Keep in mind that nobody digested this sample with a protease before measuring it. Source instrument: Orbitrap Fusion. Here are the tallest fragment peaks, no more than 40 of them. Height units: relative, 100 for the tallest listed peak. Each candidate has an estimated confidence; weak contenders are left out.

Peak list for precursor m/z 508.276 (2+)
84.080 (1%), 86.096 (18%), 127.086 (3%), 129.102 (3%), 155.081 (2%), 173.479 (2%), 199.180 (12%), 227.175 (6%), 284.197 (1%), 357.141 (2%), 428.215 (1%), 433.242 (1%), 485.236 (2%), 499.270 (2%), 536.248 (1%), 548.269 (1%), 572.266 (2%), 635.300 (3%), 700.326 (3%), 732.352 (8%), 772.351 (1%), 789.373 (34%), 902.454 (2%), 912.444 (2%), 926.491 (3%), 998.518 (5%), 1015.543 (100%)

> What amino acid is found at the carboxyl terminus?
Alanine, written A.

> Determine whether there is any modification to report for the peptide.
No, there is none to report.

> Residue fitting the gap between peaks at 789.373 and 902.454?
The two peaks differ by 113.081; this matches leucine or isoleucine (L/I), residue mass 113.084.

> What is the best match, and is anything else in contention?
LLGPSDKSQA [99%]

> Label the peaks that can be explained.
84.080 (imm. K-NH3) | 86.096 (imm. L/I) | 127.086 (internal-GP-CO) | 155.081 (internal-GP) | 199.180 (a2) | 227.175 (b2) | 284.197 (b3) | 357.141 (internal-GPSD) | 428.215 (internal-PSDK) | 433.242 (y4) | 499.270 (precursor-H2O++) | 548.269 (y5) | 635.300 (y6) | 732.352 (y7) | 772.351 (y8-NH3) | 789.373 (y8) | 902.454 (y9) | 926.491 (b9) | 1015.543 (precursor)

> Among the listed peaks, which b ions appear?
b2, b3 and b9.

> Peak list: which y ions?
y4, y5, y6, y7, y8 and y9.

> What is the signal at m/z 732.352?
m/z 732.352 represents y7, namely the last 7 residues (PSDKSQA), charge 1+.